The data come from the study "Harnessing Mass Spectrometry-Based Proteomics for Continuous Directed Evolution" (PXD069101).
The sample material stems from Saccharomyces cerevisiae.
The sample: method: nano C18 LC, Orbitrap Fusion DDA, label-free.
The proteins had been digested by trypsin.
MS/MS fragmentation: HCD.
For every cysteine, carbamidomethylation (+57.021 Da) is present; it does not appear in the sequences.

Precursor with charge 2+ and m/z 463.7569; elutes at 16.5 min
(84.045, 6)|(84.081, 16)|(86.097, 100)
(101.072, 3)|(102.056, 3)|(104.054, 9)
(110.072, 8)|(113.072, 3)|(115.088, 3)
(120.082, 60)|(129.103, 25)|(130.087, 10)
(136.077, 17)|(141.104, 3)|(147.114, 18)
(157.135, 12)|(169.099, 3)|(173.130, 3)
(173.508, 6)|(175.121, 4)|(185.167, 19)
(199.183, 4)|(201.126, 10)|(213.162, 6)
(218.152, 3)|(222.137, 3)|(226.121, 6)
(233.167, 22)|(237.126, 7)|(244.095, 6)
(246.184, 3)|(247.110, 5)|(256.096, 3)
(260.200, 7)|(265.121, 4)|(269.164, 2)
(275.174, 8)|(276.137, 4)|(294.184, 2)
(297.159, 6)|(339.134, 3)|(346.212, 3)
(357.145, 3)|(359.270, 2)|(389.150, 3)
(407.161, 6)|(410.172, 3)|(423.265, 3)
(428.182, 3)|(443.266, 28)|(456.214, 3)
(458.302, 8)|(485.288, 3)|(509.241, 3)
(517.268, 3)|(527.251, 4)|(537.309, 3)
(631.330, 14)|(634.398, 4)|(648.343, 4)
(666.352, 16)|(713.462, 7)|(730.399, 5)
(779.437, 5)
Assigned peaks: imm. E-H2O = 84.045, imm. K-NH3 = 84.081, imm. L/I = 86.097, imm. E = 102.056, imm. F = 120.082, y1-H2O = 129.103, y1-NH3 = 130.087, imm. Y = 136.077, y1 = 147.114, a2 = 233.167, EN internal = 244.095, y2 = 260.200, ENY-H2O internal = 389.150, ENY internal = 407.161, y3 = 423.265, y4 = 537.309, y5-H2O = 648.343, y5 = 666.352, y6 = 779.437
Match: FIENYLK, probability 0.99
Modified residues: none | Molecular formula: C45H67N9O12 | Calculated mass: 925.4909 Da | Precursor mass error: +9.0 ppm | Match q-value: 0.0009 | Species: Saccharomyces cerevisiae | Residues whose order the peaks leave open: none